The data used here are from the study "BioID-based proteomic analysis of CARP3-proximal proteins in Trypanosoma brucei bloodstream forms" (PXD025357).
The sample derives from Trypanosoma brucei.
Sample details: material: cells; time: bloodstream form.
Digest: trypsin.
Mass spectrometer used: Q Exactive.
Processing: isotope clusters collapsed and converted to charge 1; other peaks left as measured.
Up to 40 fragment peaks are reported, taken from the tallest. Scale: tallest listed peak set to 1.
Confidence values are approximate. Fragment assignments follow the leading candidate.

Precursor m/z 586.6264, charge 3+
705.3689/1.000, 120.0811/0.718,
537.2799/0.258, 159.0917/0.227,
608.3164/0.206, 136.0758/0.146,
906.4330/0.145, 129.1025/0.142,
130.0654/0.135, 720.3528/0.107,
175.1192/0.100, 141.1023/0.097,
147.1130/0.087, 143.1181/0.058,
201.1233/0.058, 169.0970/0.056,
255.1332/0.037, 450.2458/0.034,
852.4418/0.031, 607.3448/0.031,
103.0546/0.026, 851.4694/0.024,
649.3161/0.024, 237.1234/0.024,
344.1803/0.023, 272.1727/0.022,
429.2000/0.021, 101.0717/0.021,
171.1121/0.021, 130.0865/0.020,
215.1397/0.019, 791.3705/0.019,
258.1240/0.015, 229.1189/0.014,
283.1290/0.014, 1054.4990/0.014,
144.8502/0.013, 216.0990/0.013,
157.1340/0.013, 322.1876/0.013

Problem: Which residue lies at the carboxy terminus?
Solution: R, arginine.

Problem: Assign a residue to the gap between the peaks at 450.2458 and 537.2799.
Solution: The residue matching the gap of 87.0341 is serine (S), residue mass 87.0320.

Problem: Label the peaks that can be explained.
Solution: y1 175.1192, y2 322.1876, y4 450.2458, y5 537.2799, y6 608.3164, y7 705.3689, y8 852.4418, b5 649.3161, b6 720.3528, b7 906.4330, y7-H2O^2 344.1803, int(PA-CO) 141.1023, int(PA) 169.0970, int(DL-CO) 201.1233, int(ASG) 216.0990, int(DL) 229.1189, int(AW) 258.1240, int(DLEA) 429.2000, immonium F 120.0811, immonium Y 136.0758, immonium W 159.0917

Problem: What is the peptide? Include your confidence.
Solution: KYDLEAWFPASGAFR (prob. 99%)

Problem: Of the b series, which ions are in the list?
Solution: b5, b6 and b7.

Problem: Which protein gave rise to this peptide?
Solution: serine--tRNA ligase (Tb11.02.5020, Q384V4), residues 369 to 383.

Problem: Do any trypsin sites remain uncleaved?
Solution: After K1; 1 in total.